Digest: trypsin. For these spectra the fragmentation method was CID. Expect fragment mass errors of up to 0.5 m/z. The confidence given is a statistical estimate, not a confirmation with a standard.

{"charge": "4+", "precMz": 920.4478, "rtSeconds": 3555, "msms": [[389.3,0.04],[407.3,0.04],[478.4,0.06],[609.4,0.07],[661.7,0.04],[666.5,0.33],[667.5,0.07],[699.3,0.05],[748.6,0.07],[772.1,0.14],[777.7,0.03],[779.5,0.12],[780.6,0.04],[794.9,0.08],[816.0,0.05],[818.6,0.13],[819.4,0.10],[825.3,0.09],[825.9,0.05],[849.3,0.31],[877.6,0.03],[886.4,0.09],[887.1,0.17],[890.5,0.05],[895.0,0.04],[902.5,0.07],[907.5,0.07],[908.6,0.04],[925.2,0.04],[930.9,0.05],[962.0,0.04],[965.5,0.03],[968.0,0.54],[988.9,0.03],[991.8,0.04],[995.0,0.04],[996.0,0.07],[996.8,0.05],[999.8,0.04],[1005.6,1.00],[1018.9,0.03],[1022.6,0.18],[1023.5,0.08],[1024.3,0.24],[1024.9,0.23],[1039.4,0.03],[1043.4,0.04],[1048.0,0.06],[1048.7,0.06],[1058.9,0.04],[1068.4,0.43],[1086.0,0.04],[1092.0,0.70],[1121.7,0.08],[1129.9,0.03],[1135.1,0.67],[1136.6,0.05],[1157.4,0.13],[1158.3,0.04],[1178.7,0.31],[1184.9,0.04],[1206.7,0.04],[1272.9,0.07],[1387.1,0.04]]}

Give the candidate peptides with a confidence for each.
KFYDGLAQELVAHGHSLDIFAC(+57.02)ALDQIGMAEMK, 99%

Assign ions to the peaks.
407.3 -> y3; 478.4 -> y4; 609.4 -> y5; 666.5 -> y6; 667.5 -> y6 isotope; 772.1 -> b21+++; 779.5 -> y7; 780.6 -> y7 isotope; 819.4 -> b22-H2O+++; 825.3 -> b22+++ or b15-H2O++; 877.6 -> b16++; 907.5 -> y8; 908.6 -> y8 isotope; 991.8 -> b18++; 1005.6 -> b27+++ or y9-NH3; 1022.6 -> y9; 1023.5 -> y9 isotope; 1092.0 -> b30+++; 1121.7 -> b20++; 1157.4 -> b21++; 1206.7 -> y11; 1272.9 -> b23++; 1387.1 -> b25++

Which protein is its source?
Protein transport protein SEC23 (CHLRE_03g180850v5, A8JH39), residues 328 to 360.